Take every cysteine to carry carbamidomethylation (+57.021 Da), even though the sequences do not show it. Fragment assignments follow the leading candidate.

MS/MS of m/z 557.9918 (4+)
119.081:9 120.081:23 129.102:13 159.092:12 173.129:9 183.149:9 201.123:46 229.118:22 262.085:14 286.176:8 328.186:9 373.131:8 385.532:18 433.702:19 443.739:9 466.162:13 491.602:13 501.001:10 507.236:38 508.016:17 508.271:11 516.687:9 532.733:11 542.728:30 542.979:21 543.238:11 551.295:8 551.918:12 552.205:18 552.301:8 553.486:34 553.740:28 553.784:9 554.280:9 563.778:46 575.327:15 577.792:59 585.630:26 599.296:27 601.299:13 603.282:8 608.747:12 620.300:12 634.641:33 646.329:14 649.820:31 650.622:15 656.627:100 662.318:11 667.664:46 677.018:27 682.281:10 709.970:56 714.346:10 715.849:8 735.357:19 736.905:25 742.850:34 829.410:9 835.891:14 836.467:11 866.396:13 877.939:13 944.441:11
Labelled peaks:
656.627  y(16)³⁺
709.970  y(17)³⁺
563.778  y(9)²⁺
507.236  y(8)²⁺
742.850  y(13)²⁺
553.486  precursor-H2O⁴⁺
649.820  y(11)²⁺
553.740  precursor-NH3⁴⁺
599.296  y(10)²⁺
120.081  imm(F)
433.702  y(7)²⁺
735.357  y(6)
552.205  b(9)²⁺
575.327  y(5)
835.891  y(14)²⁺
262.085  b(2)
129.102  y(1)-H2O
466.162  b(7)²⁺
866.396  y(7)
608.747  b(10)²⁺
159.092  imm(W)
532.733  y(17)⁴⁺
714.346  y(12)²⁺
682.281  b(11)²⁺
516.687  b(8)²⁺
603.282  y(15)³⁺
373.131  b(5)²⁺
286.176  TAL internal
Call: TCCHWGETALFMCNASRK
Posterior probability: 0.99
Mods: only the fixed ones
Elemental formula: C92H141N29O28S4
Calculated mass: 2227.9384 Da
Precursor error: -0.1 ppm
Matched intensity: 51%
Bonds covered: 13 of 17
Measured neutral mass: 2227.938 Da
Order not shown by the fragments: N14-K18

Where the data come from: Conditions of this sample: run type: standard. The data were collected using HCD fragmentation. The sample consists of synthetic peptides.